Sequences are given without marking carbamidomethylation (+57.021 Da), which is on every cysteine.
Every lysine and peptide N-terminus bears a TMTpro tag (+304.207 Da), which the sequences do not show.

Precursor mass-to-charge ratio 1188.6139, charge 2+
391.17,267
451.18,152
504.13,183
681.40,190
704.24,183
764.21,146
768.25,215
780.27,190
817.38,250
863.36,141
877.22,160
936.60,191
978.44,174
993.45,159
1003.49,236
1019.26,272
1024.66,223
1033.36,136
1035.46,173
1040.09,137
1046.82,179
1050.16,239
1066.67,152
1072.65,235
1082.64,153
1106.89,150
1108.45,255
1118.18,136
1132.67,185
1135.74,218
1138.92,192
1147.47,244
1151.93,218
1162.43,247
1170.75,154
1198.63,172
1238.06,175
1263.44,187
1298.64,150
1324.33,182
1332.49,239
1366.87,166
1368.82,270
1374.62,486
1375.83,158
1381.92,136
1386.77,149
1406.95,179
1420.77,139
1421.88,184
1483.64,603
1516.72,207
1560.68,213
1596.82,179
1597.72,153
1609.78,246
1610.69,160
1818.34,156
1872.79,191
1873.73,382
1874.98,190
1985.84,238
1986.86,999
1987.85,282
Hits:
1. TYYSLITSFSELYLPSST, uncertain
Neutral mass: 2375.213 Da
Peak annotations: 391.17 is y4, 504.13 is y5, 780.27 is y7, 1596.82 is b11, 1872.79 is b13, 978.44 is y9-H2O, 704.24 is a3, 1597.72 is b11+i

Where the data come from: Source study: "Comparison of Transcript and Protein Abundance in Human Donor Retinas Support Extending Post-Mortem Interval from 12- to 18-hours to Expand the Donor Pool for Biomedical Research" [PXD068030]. Source organism: Homo sapiens. The proteins were cleaved with trypsin. Acquired on Orbitrap Eclipse with CID. Expect fragment mass errors of up to 0.5 m/z.